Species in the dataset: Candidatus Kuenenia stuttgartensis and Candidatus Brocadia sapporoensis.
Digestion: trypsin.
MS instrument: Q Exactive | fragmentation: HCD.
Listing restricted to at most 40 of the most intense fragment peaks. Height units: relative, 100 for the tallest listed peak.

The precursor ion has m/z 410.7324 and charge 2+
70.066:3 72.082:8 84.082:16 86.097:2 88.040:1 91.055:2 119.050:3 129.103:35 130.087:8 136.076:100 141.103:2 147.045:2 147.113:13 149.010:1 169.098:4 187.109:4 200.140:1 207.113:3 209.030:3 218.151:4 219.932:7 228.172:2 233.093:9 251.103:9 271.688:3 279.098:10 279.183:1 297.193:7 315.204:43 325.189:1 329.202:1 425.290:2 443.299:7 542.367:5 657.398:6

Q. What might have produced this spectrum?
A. YDVKPAK (99%)

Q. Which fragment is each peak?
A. 70.066 immonium P, 72.082 immonium V, 84.082 immonium K-NH3, 88.040 immonium D, 129.103 y1-H2O+, 130.087 y1-NH3+, 136.076 immonium Y, 141.103 PA-CO internal, 147.113 y1+, 169.098 PA internal, 200.140 y2-H2O+, 218.151 y2+, 228.172 VK internal, 251.103 a2+, 271.688 y5++, 279.098 b2+, 297.193 y3-H2O+, 315.204 y3+, 329.202 y6++, 425.290 y4-H2O+, 443.299 y4+, 542.367 y5+, 657.398 y6+

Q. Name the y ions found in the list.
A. y1, y2, y3, y4, y5 and y6.

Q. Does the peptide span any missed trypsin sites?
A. No, none.